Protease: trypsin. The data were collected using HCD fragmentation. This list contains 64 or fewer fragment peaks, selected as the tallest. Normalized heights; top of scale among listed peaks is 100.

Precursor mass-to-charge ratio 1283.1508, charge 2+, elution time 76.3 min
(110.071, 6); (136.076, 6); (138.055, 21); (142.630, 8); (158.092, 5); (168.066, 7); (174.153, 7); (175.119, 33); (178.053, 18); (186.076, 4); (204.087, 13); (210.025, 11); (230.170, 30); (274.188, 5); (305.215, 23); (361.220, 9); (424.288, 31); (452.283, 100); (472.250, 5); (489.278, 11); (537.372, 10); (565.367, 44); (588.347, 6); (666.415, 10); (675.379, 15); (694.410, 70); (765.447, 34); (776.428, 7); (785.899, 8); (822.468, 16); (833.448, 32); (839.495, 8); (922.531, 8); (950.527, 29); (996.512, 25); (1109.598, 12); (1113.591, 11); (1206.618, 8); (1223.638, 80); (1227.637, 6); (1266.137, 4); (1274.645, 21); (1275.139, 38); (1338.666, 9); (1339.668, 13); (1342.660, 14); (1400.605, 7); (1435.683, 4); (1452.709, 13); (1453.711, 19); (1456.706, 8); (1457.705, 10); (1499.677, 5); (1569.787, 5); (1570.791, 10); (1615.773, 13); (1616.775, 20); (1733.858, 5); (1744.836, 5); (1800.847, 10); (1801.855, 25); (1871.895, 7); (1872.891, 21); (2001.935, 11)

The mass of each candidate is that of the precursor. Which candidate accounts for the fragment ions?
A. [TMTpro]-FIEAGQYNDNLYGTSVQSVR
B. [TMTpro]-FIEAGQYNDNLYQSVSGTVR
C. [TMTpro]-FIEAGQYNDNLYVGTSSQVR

The answer is [TMTpro]-FIEAGQYNDNLYGTSVQSVR, option A. The b and y ion matches total 27 for A, 22 for B and 23 for C.

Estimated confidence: near certain, 99%
Annotated peaks: y1 (175.119), y2 (274.188), y3 (361.220), y4 (489.278), y5 (588.347), y6 (675.379), y7 (776.428), y8 (833.448), y9 (996.512), y10 (1109.598), y11 (1223.638), y12 (1338.666), y13 (1452.709), y14 (1615.773), y16 (1800.847), y17 (1871.895), b1 (452.283), b2 (565.367), b3 (694.410), b4 (765.447), b5 (822.468), b6 (950.527), b7 (1113.591), b8 (1227.637), b9 (1342.660), b10 (1456.706), b11 (1569.787), y1-NH3 (158.092), y4-NH3 (472.250), y11-NH3 (1206.618), y13-NH3 (1435.683), a1 (424.288), a2 (537.372), a3 (666.415), a6 (922.531), p-NH3++ (1274.645), imm. Y (136.076), whole tag (305.215), p-NH3++ isotope (1275.139), y12 isotope (1339.668), y13 isotope (1453.711), b10 isotope (1457.705), b11 isotope (1570.791), y14 isotope (1616.775)